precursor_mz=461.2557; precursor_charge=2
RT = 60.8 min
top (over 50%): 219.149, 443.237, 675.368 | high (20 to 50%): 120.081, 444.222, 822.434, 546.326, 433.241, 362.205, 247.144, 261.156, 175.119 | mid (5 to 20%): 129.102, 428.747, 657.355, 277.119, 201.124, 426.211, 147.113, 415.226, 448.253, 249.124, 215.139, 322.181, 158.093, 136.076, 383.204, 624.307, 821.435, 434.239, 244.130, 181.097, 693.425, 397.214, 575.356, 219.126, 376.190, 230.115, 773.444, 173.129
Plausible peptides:
1. VFEIATNK, 99%
Error: +0.1 ppm
Protein: Eukaryotic translation initiation factor 2A (eif-2A, Q19052)
Protein positions: 62-69
Interpreted peaks: imm F (120.081) | y(1)-H2O (129.102) | y(1) (147.113) | a(2) (219.149) | y(2)-NH3 (244.130) | b(2) (247.144) | internal FE-CO (249.124) | y(2) (261.156) | internal FE (277.119) | y(3) (362.205) | b(3) (376.190) | y(4)-H2O (415.226) | y(4) (433.241) | y(5) (546.326) | y(6)-H2O (657.355) | y(6) (675.368) | y(7) (822.434)

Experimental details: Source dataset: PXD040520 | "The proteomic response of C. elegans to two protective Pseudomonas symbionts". Species of origin: Caenorhabditis elegans. The study asks how two protective Pseudomonas isolates from the natural C. elegans microbiota change the host proteome. Wild-type worms were raised on peptone-free medium plates with lawns of P. lurida MYb11, P. fluorescens MYb115 or the control E. coli OP50, and were harvested as young adults, with four biological replicates per diet. The sample: material: whole body; genotype: wild type; treatment: Escherichia coli OP50 (control); time: 12 h post L4 (young adult); medium: peptone-free medium plates. Digest: trypsin. Fragmentation: HCD; instrument: Orbitrap Fusion Lumos.